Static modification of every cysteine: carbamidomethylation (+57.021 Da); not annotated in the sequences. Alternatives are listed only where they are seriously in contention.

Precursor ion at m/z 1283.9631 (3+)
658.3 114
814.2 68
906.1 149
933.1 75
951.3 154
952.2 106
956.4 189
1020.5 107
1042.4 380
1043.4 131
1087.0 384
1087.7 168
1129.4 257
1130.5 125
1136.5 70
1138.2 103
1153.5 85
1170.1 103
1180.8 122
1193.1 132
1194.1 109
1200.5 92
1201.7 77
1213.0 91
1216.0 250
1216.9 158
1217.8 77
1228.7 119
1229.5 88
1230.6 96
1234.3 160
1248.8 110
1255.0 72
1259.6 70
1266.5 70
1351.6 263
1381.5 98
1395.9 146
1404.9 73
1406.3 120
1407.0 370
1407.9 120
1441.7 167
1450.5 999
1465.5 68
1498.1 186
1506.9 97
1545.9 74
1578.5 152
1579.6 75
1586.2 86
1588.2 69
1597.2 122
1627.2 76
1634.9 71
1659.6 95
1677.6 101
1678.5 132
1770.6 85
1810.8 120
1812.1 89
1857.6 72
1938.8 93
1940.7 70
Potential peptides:
#1 FSGETSASALSPTSAAIVGGFTPSPSEAISPWTPSPTEK [0.90]
Modified residues: none
Molecular formula: C171H261N41O60
Calculated monoisotopic mass: 3848.8632 Da
Intensity explained: 54%
Stretches of unproven order: F1-A7, S8-A9, P12-A15, G19-F21, P23-I29, P31-T33, P34-K39
What each peak is:
658.3 → y6
906.1 → y17^2
951.3 → b10
952.2 → b10 13C
956.4 → y18^2
1020.5 → b22^2
1042.4 → y9
1043.4 → y9 13C
1087.0 → y21^2
1129.4 → y10
1130.5 → y10 13C
1136.5 → y22^2
1193.1 → y23^2
1228.7 → y24^2
1255.0 → y25-H2O^2
1407.0 → y28^2
1450.5 → y29^2
1465.5 → b16
1506.9 → y30^2
1578.5 → b17
1579.6 → b17 13C
1586.2 → y32^2
1597.2 → b33^2
1659.6 → b18-H2O
1677.6 → b18
1810.8 → y17
1938.8 → b21

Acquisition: Protein cleavage by trypsin. Ions fragmented via CID. Expect fragment mass errors of up to 0.5 m/z.